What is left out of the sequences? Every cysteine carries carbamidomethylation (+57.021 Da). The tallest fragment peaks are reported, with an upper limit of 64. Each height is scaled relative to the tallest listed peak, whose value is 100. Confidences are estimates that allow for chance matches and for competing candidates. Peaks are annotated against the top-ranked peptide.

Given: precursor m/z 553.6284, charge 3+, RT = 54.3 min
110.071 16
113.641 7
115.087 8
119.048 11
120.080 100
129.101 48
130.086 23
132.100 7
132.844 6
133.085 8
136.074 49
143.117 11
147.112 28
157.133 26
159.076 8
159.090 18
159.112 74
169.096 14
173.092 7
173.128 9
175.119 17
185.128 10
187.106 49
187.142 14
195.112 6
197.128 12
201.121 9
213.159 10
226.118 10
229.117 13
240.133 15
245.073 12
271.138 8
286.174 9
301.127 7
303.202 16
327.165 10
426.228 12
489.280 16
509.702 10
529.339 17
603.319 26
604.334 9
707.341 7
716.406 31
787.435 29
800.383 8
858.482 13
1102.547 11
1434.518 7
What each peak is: {"147.11": "y1 +K", "303.20": "y3 +GV", "489.28": "y4 +W", "603.32": "y5 +N", "716.41": "y6 +L", "787.44": "y7 +A", "858.48": "y8 +A", "1102.55": "y10 +DE", "187.11": "b2 +SV", "286.17": "b3 +V", "129.10": "y1-H2O", "130.09": "y1-NH3", "169.10": "b2-H2O", "426.23": "b5-H2O", "159.11": "a2", "157.13": "int AI-CO", "159.08": "int SA", "185.13": "int AI", "201.12": "int ID-CO", "229.12": "int ID", "245.07": "int DE", "301.13": "int NW", "159.09": "immonium W"}
First choice: SVVSAIDEAALNWGVK
Probability correct: 0.99
Molecular formula: C74H119N19O24
Intensity explained: 56%
Bonds covered: 10 of 15
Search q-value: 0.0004

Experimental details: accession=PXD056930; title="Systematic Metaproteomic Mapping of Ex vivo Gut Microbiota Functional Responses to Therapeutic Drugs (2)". Experimental condition: organism: human gut metagenome; material: feces (ex vivo cultured gut microbiota). The proteins underwent trypsin digestion. Acquisition details: instrument Orbitrap Exploris 480, fragmentation HCD.